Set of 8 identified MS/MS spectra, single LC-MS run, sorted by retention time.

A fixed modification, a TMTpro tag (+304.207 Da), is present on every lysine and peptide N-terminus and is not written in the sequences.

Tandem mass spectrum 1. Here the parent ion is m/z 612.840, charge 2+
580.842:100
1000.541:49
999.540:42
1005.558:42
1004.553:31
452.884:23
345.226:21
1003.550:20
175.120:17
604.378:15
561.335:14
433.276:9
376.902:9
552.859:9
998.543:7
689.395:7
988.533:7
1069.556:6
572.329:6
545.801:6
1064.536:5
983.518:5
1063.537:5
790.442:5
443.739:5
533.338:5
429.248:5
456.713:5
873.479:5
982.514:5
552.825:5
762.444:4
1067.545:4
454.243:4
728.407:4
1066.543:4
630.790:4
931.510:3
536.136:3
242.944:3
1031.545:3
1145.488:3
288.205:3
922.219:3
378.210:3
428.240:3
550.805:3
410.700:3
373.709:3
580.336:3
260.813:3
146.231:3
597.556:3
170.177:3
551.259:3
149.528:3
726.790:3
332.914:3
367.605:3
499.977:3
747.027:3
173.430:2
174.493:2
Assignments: [(175.120, "y1 +R"), (288.205, "y2 +L"), (433.276, "b1 +Q"), (561.335, "b2 +Q"), (689.395, "b3 +Q"), (790.442, "b4 +T"), (728.407, "y6-CH4SO"), (873.479, "b5-CH4SO"), (533.338, "a2"), (762.444, "a4"), (580.842, "prec-CH4SO++")]
Candidate peptides:
#1 QQQTM(+15.99)LR, strong, 90%
Calculated monoisotopic mass: 1223.6617 Da
Bonds covered: 6 of 6
Source protein: Phosphofurin acidic cluster sorting protein 1 (Pacs1, Q8K212)
Neutral mass: 1223.665 Da

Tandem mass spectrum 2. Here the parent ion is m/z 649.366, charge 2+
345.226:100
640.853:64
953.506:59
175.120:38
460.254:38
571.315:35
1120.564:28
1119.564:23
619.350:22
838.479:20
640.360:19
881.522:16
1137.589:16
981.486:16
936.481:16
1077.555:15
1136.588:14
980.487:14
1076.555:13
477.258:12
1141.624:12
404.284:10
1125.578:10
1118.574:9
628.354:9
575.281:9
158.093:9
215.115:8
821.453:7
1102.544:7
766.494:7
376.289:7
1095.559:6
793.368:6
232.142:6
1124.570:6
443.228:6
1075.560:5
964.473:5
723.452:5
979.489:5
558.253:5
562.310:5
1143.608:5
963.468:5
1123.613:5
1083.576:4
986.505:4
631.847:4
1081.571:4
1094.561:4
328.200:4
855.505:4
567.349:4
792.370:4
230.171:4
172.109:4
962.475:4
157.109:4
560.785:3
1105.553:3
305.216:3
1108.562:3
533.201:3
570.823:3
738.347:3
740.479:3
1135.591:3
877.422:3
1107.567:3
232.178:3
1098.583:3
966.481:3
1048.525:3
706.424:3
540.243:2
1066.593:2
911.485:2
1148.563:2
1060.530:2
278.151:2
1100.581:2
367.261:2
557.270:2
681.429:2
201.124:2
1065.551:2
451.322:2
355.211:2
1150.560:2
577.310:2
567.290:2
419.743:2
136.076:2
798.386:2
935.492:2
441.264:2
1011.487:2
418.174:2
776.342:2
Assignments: [(175.120, "y1 +R"), (232.142, "y2 +G"), (345.226, "y3 +I"), (460.254, "y4 +D"), (575.281, "y5 +D"), (404.284, "b1 +V"), (567.349, "b2 +Y"), (723.452, "b3 +R"), (838.479, "b4 +D"), (419.743, "b4++"), (953.506, "b5 +D"), (477.258, "b5++"), (1066.593, "b6 +I"), (1123.613, "b7 +G"), (562.310, "b7++"), (157.109, "y1-H2O"), (158.093, "y1-NH3"), (215.115, "y2-NH3"), (328.200, "y3-NH3"), (443.228, "y4-NH3"), (557.270, "y5-H2O"), (558.253, "y5-NH3"), (877.422, "y7-NH3"), (706.424, "b3-NH3"), (821.453, "b4-NH3"), (935.492, "b5-H2O"), (936.481, "b5-NH3"), (376.289, "a1"), (640.360, "prec-H2O++"), (640.853, "prec-NH3++"), (136.076, "immonium Y"), (305.216, "intact tag")]
Candidate peptides:
#1 VYRDDIGR, very strong, 99%
Calculated monoisotopic mass: 1296.7111 Da
Bonds covered: 7 of 7
Source protein: AP-2 complex subunit mu (Ap2m1, P84091)
Neutral mass: 1296.717 Da

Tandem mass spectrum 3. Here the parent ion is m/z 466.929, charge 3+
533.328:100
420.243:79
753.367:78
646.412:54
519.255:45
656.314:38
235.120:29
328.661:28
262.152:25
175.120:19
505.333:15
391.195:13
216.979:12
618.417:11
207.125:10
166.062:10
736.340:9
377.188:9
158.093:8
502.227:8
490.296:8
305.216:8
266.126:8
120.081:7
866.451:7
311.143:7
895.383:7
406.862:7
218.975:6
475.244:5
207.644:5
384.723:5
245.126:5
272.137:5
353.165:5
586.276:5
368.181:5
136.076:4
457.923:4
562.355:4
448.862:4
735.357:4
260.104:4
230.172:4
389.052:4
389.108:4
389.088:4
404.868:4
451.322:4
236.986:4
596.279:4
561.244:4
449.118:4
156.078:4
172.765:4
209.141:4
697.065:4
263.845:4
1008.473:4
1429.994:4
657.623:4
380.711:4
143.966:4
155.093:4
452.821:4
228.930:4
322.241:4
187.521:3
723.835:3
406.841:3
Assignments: [(175.120, "y1 +R"), (262.152, "y2 +S"), (391.195, "y3 +E"), (519.255, "y4 +Q"), (656.314, "y5 +H"), (328.661, "y5++"), (753.367, "y6 +P"), (377.188, "y6++"), (866.451, "y7 +L"), (420.243, "b1 +D"), (533.328, "b2 +L"), (646.412, "b3 +L"), (158.093, "y1-NH3"), (245.126, "y2-NH3"), (502.227, "y4-NH3"), (735.357, "y6-H2O"), (736.340, "y6-NH3"), (368.181, "y6-H2O++"), (505.333, "a2"), (618.417, "a3"), (207.125, "int. PH-CO"), (235.120, "int. PH"), (266.126, "int. HQ"), (305.216, "intact tag")]
Candidate peptides:
#1 DLLPHQESR, very strong, 99%
Calculated monoisotopic mass: 1397.7588 Da
Bonds covered: 8 of 8
Source protein: Activating signal cointegrator 1 (Trip4, Q9QXN3)
Neutral mass: 1397.765 Da

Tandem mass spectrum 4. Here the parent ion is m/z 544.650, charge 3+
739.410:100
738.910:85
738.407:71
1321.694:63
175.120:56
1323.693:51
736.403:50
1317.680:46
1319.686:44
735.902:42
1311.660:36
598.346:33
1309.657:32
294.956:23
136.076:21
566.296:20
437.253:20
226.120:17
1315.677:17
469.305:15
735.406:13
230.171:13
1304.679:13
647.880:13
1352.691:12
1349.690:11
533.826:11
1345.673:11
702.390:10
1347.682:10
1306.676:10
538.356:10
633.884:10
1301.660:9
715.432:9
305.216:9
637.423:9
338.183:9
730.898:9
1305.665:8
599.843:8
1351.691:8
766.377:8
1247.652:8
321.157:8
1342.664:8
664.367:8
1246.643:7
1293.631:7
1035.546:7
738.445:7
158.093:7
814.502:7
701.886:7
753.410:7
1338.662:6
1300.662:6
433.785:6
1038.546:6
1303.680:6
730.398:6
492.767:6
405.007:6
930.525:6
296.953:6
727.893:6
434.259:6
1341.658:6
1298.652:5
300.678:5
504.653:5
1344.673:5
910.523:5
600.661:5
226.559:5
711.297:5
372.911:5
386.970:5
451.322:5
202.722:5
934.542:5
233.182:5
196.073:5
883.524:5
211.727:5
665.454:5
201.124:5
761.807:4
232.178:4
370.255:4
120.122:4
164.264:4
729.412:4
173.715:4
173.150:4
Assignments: [(175.120, "y1 +R"), (338.183, "y2 +Y"), (437.253, "y3 +V"), (566.296, "y4 +E"), (766.377, "y6 +AE"), (599.843, "y7++ +K"), (434.259, "b1 +E"), (433.785, "b2++ +K"), (469.305, "b3++ +A"), (533.826, "b4++ +E"), (598.346, "b5++ +E"), (647.880, "b6++ +V"), (729.412, "b7++ +Y"), (158.093, "y1-NH3"), (321.157, "y2-NH3"), (136.076, "immonium Y"), (305.216, "intact tag")]
Candidate peptides:
#1 EKAEEVYR, very strong, 99%
Calculated monoisotopic mass: 1630.9176 Da
Bonds covered: 7 of 7
Source protein: Charged multivesicular body protein 7 (Chmp7, Q8R1T1)
Neutral mass: 1630.928 Da

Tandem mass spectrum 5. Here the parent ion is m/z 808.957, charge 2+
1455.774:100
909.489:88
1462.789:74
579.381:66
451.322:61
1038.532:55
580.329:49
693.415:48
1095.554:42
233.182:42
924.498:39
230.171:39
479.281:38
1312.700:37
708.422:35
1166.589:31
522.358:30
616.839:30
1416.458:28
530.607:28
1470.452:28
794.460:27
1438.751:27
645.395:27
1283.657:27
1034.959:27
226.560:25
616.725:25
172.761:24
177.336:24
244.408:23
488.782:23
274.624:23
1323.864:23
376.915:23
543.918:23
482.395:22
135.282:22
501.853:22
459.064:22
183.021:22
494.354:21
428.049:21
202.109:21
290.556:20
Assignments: [(451.322, "y1 +K"), (522.358, "y2 +A"), (579.381, "y3 +G"), (708.422, "y4 +E"), (924.498, "y6 +TD"), (479.281, "b2 +SS"), (580.329, "b3 +T"), (693.415, "b4 +L"), (794.460, "b5 +T"), (909.489, "b6 +D"), (1038.532, "b7 +E"), (1095.554, "b8 +G"), (1166.589, "b9 +A")]
Candidate peptides:
#1 SSTLTDEGAK, very strong, 99%
Calculated monoisotopic mass: 1615.8914 Da
Bonds covered: 8 of 9
Source protein: AT-rich interactive domain-containing protein 1A (Arid1a, A2BH40)
Neutral mass: 1615.899 Da

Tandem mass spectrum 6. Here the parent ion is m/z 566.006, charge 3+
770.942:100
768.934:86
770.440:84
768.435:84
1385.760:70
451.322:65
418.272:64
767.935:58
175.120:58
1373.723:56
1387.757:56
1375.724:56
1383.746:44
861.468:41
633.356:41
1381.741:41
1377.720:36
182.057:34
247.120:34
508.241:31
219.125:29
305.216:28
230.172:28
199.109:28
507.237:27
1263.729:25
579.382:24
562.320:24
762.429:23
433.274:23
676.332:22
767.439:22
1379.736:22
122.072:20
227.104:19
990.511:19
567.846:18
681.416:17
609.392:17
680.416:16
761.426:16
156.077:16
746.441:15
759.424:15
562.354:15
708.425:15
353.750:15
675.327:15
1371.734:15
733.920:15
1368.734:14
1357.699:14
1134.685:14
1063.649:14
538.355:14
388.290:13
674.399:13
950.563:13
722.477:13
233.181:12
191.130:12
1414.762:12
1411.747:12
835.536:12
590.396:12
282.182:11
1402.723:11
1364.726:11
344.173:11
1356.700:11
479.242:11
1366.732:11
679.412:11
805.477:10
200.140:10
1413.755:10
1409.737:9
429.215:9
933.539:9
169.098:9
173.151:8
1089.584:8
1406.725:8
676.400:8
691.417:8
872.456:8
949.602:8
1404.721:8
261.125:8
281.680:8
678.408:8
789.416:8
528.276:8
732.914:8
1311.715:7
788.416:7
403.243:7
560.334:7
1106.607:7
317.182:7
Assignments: [(175.120, "y1 +R"), (353.750, "y3++ +VK"), (835.536, "y4 +E"), (418.272, "y4++"), (950.563, "y5 +D"), (1063.649, "y6 +I"), (1134.685, "y7 +A"), (567.846, "y7++"), (1263.729, "y8 +E"), (433.274, "b1 +Q"), (562.320, "b2 +E"), (633.356, "b3 +A"), (746.441, "b4 +I"), (861.468, "b5 +D"), (990.511, "b6 +E"), (1089.584, "b7 +V"), (590.396, "y2-NH3"), (933.539, "y5-NH3"), (305.216, "intact tag")]
Candidate peptides:
#1 QEAIDEVKR, very strong, 99%
Calculated monoisotopic mass: 1694.9812 Da
Bonds covered: 8 of 8
Source protein: Rab GTPase-binding effector protein 1 (Rabep1, O35551)
Neutral mass: 1694.996 Da

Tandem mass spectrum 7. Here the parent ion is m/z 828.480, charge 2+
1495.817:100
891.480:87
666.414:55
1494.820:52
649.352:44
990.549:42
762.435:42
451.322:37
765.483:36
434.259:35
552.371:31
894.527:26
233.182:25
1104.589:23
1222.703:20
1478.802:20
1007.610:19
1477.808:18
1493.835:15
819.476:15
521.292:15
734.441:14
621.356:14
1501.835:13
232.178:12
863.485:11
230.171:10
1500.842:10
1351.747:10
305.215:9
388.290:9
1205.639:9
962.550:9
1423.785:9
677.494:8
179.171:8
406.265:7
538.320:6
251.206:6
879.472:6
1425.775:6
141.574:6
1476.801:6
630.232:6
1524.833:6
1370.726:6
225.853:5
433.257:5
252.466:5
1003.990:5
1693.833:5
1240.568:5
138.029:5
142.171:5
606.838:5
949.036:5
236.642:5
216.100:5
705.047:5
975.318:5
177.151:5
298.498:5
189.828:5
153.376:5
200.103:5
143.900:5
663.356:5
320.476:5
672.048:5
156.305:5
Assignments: [(451.322, "y1 +K"), (552.371, "y2 +T"), (666.414, "y3 +N"), (765.483, "y4 +V"), (894.527, "y5 +E"), (1007.610, "y6 +L"), (1222.703, "y8 +SQ"), (434.259, "b1 +E"), (521.292, "b2 +S"), (649.352, "b3 +Q"), (762.435, "b4 +L"), (891.480, "b5 +E"), (990.549, "b6 +V"), (1104.589, "b7 +N"), (1205.639, "b8 +T"), (406.265, "a1"), (621.356, "a3"), (734.441, "a4"), (863.485, "a5"), (962.550, "a6"), (819.476, "prec-H2O++"), (216.100, "int. SQ"), (305.215, "intact tag")]
Candidate peptides:
#1 ESQLEVNTK, very strong, 99%
Calculated monoisotopic mass: 1654.9387 Da
Bonds covered: 8 of 8
Source protein: Leucine zipper putative tumor suppressor 1 (Lzts1, P60853)
Neutral mass: 1654.945 Da

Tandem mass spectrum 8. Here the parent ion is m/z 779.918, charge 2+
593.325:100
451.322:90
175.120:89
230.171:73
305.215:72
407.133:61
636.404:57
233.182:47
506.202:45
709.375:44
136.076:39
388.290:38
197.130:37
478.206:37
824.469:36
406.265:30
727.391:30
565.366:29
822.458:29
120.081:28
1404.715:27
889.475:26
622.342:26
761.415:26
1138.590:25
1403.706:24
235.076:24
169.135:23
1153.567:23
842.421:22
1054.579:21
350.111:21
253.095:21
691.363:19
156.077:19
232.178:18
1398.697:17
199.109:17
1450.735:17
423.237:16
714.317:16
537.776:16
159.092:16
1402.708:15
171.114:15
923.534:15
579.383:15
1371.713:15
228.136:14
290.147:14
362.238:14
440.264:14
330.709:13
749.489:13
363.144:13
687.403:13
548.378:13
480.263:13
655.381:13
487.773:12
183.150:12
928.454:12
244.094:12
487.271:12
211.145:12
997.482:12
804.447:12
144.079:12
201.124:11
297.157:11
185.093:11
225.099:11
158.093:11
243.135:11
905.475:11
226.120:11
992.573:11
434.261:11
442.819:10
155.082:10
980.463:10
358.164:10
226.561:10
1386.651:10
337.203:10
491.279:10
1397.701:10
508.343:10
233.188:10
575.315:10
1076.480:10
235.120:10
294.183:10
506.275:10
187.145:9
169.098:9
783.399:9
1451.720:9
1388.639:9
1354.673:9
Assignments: [(175.120, "y1 +R"), (440.264, "y4 +PPA"), (727.391, "y6 +WT"), (842.421, "y7 +D"), (1153.567, "y10 +PVD"), (406.265, "b1 +T"), (158.093, "y1-NH3"), (423.237, "y4-NH3"), (159.092, "immonium W"), (305.215, "intact tag")]
Candidate peptides:
#1 TPVDDWTPPAR, strong, 90%
Calculated monoisotopic mass: 1557.8112 Da
Bonds covered: 5 of 10
Source protein: E3 ubiquitin/ISG15 ligase TRIM25 (Trim25, Q61510)
Neutral mass: 1557.821 Da

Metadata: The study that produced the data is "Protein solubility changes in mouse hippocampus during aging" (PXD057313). Sample from Mus musculus. The sample: run type: fraction series; material: hippocampus; fraction: 34. Enzyme used for proteolysis: trypsin. Instrument used: Orbitrap Exploris 480. Fragmentation used: HCD.